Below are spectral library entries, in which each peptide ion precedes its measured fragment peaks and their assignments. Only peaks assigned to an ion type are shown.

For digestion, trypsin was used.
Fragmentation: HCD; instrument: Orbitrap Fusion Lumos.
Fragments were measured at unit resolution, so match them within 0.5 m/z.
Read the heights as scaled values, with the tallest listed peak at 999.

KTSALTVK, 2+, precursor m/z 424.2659
213.13 54 b2-NH3
246.16 116 y2
347.28 197 y3
415.66 368 parent-H2O++
442.32 61 y4-H2O
460.35 91 y4
484.37 46 b5-NH3
501.37 65 b5
531.46 84 y5
584.39 92 b6-H2O
600.45 35 y6-H2O
602.37 83 b6
603.33 36 b6 13C
618.45 583 y6
619.39 250 y6 13C
683.48 76 b7-H2O
701.45 212 b7
719.48 999 y7
720.47 476 y7 13C
Chance of being right: 99%

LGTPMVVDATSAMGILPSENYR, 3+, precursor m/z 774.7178
272.14 26 b3
383.33 199 y6++
452.28 37 y3
668.36 92 y5
680.41 35 b7-H2O
698.35 37 b7
747.35 33 y6-H2O
748.40 43 y6-NH3
765.40 999 y6
766.39 421 y6 13C
878.50 208 y7
879.50 94 y7 13C
967.52 26 b10-H2O
991.59 37 y8
992.60 29 y8 13C
1048.60 138 y9
1049.67 89 y9 13C
1125.61 49 b12-H2O
1126.67 30 b12-H2O 13C
1143.62 34 b12
1179.65 54 y10
1180.61 27 y10 13C
1331.64 64 b14
1332.68 31 b14 13C
Chance of being right: 99%